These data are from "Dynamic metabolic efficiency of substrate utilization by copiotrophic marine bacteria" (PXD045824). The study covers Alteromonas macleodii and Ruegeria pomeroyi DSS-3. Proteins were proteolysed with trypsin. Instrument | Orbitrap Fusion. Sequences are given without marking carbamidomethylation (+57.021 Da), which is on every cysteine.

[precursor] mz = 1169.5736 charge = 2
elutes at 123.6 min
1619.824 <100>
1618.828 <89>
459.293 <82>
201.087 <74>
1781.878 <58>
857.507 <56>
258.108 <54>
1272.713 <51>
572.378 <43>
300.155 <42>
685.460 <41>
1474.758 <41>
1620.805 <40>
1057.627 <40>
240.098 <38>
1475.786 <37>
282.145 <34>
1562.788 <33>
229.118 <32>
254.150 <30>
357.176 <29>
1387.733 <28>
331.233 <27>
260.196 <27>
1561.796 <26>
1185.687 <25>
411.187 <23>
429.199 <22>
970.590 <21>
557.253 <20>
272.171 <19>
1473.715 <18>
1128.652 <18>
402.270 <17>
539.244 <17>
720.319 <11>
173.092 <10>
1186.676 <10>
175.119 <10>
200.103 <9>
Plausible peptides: {"EAVEQYGSSDSGASLGDILGAALK": "99%"}
PTMs: none; Chemical formula: C99H160N26O39; Calculated mass: 2337.1336 Da; Bond coverage: 20 of 23; Protein: 30S ribosomal protein S1 (rpsA, Q5LVA0); Precursor neutral mass: 2337.133 Da
Assigned peaks: 173.092 a2 | 200.103 int. GAA | 201.087 b2 | 229.118 int. VE | 240.098 int. EQ-H2O | 258.108 int. EQ | 260.196 y2 | 282.145 b3-H2O | 300.155 b3 | 331.233 y3 | 357.176 int. VEQ | 402.270 y4 | 411.187 b4-H2O | 429.199 b4 | 459.293 y5 | 539.244 b5-H2O | 557.253 b5 | 572.378 y6 | 685.460 y7 | 720.319 b6 | 857.507 y9 | 970.590 y10 | 1057.627 y11 | 1128.652 y12 | 1185.687 y13 | 1272.713 y14 | 1387.733 y15 | 1474.758 y16 | 1561.796 y17 | 1562.788 y17 isotope | 1618.828 y18 | 1619.824 y18 isotope | 1781.878 y19